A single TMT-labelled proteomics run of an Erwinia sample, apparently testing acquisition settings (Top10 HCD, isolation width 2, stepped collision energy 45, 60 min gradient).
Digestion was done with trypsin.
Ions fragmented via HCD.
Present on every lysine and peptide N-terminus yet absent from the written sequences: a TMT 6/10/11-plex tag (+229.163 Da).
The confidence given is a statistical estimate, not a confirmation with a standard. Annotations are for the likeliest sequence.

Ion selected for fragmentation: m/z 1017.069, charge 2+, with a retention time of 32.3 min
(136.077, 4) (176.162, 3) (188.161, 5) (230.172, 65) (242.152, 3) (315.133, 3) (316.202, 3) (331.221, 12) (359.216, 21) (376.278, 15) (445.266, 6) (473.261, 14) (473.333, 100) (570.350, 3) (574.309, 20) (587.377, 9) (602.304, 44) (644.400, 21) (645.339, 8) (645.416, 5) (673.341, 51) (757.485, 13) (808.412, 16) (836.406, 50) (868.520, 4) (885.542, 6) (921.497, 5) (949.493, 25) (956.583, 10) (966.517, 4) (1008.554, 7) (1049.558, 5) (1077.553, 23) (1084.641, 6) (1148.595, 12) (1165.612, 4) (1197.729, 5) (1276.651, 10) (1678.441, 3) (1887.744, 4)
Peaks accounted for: {"376.278": "y(1) +K", "473.333": "y(2) +P", "587.377": "y(3) +N", "644.400": "y(4) +G", "757.485": "y(5) +L", "885.542": "y(6) +Q", "956.583": "y(7) +A", "1084.641": "y(8) +Q", "1197.729": "y(9) +L", "359.216": "b(1) +E", "473.261": "b(2) +N", "602.304": "b(3) +E", "673.341": "b(4) +A", "836.406": "b(5) +Y", "949.493": "b(6) +L", "1077.553": "b(7) +Q", "1148.595": "b(8) +A", "1276.651": "b(9) +Q", "570.350": "y(3)-NH3", "868.520": "y(6)-NH3", "331.221": "a(1)", "445.266": "a(2)", "574.309": "a(3)", "808.412": "a(5)", "921.497": "a(6)", "1049.558": "a(7)", "1008.554": "precursor-NH3^2+", "242.152": "int(LQ)", "315.133": "int(NEA)", "136.077": "Y immonium", "230.172": "intact tag"}
Proposed sequence: ENEAYLQAQLGNPK
Match confidence: 99%
Alternative assignments: n/a
Calculated monoisotopic mass: 2032.0995 Da
Backbone bonds with an ion: 13 of 13
Observed mass: 2032.123 Da
Stretches of unproven order: none